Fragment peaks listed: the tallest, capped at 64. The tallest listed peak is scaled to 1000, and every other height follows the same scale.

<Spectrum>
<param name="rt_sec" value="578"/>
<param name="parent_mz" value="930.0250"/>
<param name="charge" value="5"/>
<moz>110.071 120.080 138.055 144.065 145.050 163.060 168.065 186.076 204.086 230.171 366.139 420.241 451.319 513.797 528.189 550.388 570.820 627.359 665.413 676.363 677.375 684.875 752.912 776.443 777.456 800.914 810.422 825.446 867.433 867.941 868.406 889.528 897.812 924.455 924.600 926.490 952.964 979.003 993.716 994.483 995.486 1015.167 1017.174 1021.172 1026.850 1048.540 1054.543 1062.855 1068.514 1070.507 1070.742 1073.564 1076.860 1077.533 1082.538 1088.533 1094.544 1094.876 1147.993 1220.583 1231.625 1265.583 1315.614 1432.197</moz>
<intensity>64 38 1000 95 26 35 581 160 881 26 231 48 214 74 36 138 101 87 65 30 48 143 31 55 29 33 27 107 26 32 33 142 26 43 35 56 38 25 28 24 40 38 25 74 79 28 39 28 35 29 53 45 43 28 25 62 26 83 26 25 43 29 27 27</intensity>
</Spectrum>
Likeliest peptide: (+304.21)-DGSIVIHNLDYSDNGTFTC(+57.02)DVK(+304.21) carrying about 1566 Da of N-glycan of unsettled composition, taking the precursor as the M+2 isotope peak (90%)
Observed mass: 4645.089 Da
Fragment annotation:
m/z 451.319: y1
m/z 550.388: y2
m/z 665.413: y3
m/z 825.446: y4
m/z 926.490: y5
m/z 1073.564: y6
m/z 1231.625: y8
m/z 420.241: b1
m/z 677.375: b4
m/z 776.443: b5
m/z 889.528: b6
m/z 513.797: b7^2+
m/z 570.820: b8^2+
m/z 627.359: b9^2+
m/z 684.875: b10^2+
m/z 867.433: b13^2+
m/z 924.455: b14^2+
m/z 952.964: b15^2+
m/z 676.363: b10-17^2+
m/z 800.914: b12-18^2+
m/z 994.483: b16-18^2+
m/z 1068.514: b17-17^2+
m/z 138.055: ox HexNAc fragment
m/z 144.065: ox HexNAc fragment
m/z 168.065: ox HexNAc-2H2O
m/z 186.076: ox HexNAc-H2O
m/z 204.086: ox HexNAc
m/z 366.139: ox HexHexNAc
m/z 528.189: ox Hex2HexNAc
m/z 1026.850: Y0^3+
m/z 1094.544: Y1^3+
m/z 110.071: imm. H
m/z 120.080: imm. F
m/z 867.941: b13^2+ M+1
m/z 1094.876: Y1^3+ M+1

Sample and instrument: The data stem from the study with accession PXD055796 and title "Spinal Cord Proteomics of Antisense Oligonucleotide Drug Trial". The origin of the sample is Homo sapiens. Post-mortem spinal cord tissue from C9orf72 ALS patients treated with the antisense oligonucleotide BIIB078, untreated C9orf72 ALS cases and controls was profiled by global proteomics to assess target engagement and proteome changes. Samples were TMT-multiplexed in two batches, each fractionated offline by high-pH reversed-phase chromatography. Recorded for this sample: run type: fraction series; material: spinal cord tissue; extract: high-pH reversed-phase peptide fraction; fraction: 60. Protease used: trypsin. The mass spectrometer used was Orbitrap Astral, with HCD as the fragmentation method.